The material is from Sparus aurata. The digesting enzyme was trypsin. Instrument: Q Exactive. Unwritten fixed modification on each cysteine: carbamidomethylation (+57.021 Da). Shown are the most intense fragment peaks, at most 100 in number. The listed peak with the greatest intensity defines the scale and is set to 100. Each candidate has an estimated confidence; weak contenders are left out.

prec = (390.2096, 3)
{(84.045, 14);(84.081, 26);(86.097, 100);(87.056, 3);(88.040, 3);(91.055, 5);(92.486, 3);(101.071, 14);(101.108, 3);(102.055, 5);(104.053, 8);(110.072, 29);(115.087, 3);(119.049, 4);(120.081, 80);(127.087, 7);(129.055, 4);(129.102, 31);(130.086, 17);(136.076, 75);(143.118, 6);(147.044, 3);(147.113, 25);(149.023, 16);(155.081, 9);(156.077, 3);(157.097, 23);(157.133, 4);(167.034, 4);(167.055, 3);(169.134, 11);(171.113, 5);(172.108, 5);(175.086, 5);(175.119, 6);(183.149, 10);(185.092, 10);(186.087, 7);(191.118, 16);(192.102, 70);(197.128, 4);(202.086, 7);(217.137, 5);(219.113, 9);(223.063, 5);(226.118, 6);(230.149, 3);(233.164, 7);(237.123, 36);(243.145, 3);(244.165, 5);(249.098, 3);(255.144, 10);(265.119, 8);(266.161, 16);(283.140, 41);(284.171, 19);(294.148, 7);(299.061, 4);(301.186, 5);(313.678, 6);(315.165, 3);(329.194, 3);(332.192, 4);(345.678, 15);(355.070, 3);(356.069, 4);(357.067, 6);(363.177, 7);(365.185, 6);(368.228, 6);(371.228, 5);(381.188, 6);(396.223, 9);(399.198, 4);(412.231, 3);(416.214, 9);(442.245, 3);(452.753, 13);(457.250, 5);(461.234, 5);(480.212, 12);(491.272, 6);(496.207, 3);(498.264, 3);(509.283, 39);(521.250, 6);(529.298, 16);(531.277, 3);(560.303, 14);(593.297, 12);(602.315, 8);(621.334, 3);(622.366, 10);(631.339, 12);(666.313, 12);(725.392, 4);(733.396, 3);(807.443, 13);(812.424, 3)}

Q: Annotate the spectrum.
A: 84.045 imm(Q-NH3), 84.081 imm(K-NH3), 86.097 imm(L/I), 101.071 imm(Q), 101.108 imm(K), 110.072 imm(H), 129.102 y_1-H2O, 130.086 y_1-NH3, 136.076 imm(Y), 147.113 y_1, 237.123 a_2, 255.144 y_4²⁺, 265.119 b_2, 266.161 y_2-H2O, 283.140 internal-PGQ, 284.171 y_2, 363.177 internal-PQH, 396.223 internal-PGQL, 412.231 y_3, 452.753 y_8²⁺, 491.272 y_4-H2O, 509.283 y_4, 621.334 internal-PGQLPQ, 622.366 y_5, 733.396 y_6-NH3, 807.443 y_7

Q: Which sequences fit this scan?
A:
  YTPGQLPQHK (0.99)

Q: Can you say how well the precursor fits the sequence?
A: A theoretical m/z of 390.2085 puts the error at +2.8 ppm.